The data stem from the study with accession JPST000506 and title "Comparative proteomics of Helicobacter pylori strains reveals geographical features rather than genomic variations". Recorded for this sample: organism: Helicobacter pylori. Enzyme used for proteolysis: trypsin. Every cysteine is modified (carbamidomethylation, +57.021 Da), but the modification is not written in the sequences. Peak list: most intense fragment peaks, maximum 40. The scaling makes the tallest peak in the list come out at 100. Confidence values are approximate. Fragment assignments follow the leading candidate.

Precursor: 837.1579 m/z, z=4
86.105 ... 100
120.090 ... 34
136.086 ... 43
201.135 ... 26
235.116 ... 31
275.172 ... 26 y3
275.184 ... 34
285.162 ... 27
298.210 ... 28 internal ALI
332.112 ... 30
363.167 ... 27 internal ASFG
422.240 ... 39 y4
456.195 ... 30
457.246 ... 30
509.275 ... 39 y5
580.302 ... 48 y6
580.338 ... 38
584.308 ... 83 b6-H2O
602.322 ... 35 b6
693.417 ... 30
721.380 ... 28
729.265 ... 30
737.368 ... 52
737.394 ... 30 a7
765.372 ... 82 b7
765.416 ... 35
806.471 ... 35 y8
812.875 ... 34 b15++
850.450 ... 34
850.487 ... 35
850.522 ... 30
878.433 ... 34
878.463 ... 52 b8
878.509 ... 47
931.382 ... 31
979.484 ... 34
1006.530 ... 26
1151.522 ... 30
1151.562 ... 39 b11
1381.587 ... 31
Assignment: RVSSATYITGDDDKDLASTDDIEALIASFGAK (0.90)
Formula: C143H229N37O55 | Monoisotopic mass: 3344.6260 Da | Bonds covered: 10 of 31 | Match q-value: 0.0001 | From protein: Chemotaxis protein (HK440_01740, A0AAE7ASB1) | Protein positions: 208-239 | Protein's organism: Helicobacter pylori